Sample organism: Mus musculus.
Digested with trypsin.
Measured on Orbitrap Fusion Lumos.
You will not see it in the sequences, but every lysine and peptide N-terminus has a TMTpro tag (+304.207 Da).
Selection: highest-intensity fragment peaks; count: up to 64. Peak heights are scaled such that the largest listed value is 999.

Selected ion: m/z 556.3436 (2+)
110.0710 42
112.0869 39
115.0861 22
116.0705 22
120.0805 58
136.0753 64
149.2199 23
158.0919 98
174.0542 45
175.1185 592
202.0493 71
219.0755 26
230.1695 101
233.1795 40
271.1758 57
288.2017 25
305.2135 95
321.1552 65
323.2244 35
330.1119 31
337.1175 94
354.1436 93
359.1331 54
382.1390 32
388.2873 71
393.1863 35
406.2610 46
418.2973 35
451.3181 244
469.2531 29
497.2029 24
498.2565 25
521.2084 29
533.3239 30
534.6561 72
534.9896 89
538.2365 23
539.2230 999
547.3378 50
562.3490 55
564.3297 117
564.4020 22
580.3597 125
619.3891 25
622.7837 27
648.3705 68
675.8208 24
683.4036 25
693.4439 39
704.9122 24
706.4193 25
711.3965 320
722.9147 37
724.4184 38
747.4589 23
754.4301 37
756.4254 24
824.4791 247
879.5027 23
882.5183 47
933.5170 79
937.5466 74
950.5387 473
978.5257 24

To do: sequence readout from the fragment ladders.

The precursor m/z of 556.3436 at charge 2+ translates to a neutral mass of 1110.673 Da.

Series: y; read from: C-terminus; start: water plus a proton (19.018):
y1 175.1185: +156.1007 = R
y2 288.2017: +113.0832 = L/I
y ion 619.3891: +331.1874 = a gap (residues unknown)
y ion 706.4193: +87.0302 = S
Mass difference, last y ion to MH+: 405.26 = T with the terminal +304.21

b series from the N-terminal end, starting value H+ (1.007):
b1 406.2610: +405.2537 = T with the terminal +304.21
b3 564.3297: +158.0687 = possibly A + S, or G + T (order not shown)
b4 711.3965: +147.0668 = F
b5 824.4791: +113.0826 = L/I
Last b -> MH+ - H2O (whole peptide): 269.19 = possibly L/I + R (order not shown)

From b 564.3297, y 619.3891 and the neutral mass: 71.03 = A

The peptide that matches is TSAFILR, with a calculated mass of 1110.672 Da. The steps do not tell L from I, so the letters chosen there are not shown by the ladders.

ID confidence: firm
Peak annotations: [(175.1185, "y1 +R"), (288.2017, "y2 +L"), (619.3891, "y5 +AFI"), (706.4193, "y6 +S"), (406.2610, "b1 +T"), (564.3297, "b3 +SA"), (711.3965, "b4 +F"), (824.4791, "b5 +I"), (158.0919, "y1-NH3"), (271.1758, "y2-NH3"), (683.4036, "a4"), (547.3378, "precursor-H2O++"), (112.0869, "immonium R-NH3"), (120.0805, "immonium F"), (305.2135, "intact tag")]